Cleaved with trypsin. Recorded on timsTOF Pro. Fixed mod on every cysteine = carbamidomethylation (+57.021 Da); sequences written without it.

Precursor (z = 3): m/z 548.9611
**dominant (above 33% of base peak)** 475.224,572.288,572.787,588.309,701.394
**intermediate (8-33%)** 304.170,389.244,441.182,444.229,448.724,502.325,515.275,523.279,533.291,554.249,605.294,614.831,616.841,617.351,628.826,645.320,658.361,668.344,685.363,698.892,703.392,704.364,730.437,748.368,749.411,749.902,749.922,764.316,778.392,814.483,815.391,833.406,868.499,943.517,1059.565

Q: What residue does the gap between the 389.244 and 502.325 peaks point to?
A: The difference is 113.081, which corresponds to leucine or isoleucine (L/I), residue mass 113.084.

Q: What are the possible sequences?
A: FTFRPEHLDILEK [99%]

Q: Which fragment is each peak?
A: y3+ = 389.244, y4+ = 502.325, b9++ = 572.288, y10-NH3++ = 616.841, y5+ = 617.351, b10++ = 628.826, b11++ = 685.363, y11++ = 698.892, y6+ = 730.437, y12++ = 749.411, b12++ = 749.902, b6+ = 778.392

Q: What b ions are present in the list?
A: b6, b9, b10, b11 and b12.

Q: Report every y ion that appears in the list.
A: y3, y4, y5, y6, y11 and y12.

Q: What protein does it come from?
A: Uncharacterized protein (EDS130_LOCUS30801, A0A815E040, Adineta ricciae), residues 311 to 323; number of other genes with the same peptide: 16.